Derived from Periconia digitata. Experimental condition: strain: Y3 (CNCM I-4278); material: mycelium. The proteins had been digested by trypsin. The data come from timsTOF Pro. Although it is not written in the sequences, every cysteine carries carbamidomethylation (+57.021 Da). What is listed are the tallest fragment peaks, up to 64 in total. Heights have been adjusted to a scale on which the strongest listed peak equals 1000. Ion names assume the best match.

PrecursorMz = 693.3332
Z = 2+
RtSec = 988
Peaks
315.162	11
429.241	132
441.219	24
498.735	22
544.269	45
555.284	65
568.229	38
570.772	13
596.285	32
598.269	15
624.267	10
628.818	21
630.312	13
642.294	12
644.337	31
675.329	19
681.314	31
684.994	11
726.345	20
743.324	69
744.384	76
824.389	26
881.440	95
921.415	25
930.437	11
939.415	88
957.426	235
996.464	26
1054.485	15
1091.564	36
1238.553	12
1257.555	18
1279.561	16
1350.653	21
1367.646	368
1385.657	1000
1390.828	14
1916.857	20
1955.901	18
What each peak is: precursor 1385.657 | b8 957.426 | y4 429.241 | y8 881.440 | b8-H2O 939.415 | y7 744.384 | b6 743.324 | y10²⁺ 555.284 | y5 544.269 | y10-H2O 1091.564 | y9 996.464 | b7-H2O 824.389 | y8²⁺ 441.219 | y9²⁺ 498.735 | y11²⁺ 628.818 | b9 1054.485 | b5 642.294 | y3-NH3 315.162 | b5-H2O 624.267
Peptide: EFIDHTVDPNAK [0.99]
Mods: none | Molecular formula: C61H92N16O21 | Calculated mass: 1384.6623 Da | Cleavages seen: 9 of 11 | Source protein: NAD-dependent epimerase/dehydratase domain-containing protein (PDIGIT_LOCUS12182, A0A9W4URJ1) | Residues: 338-349 | Organism: Periconia digitata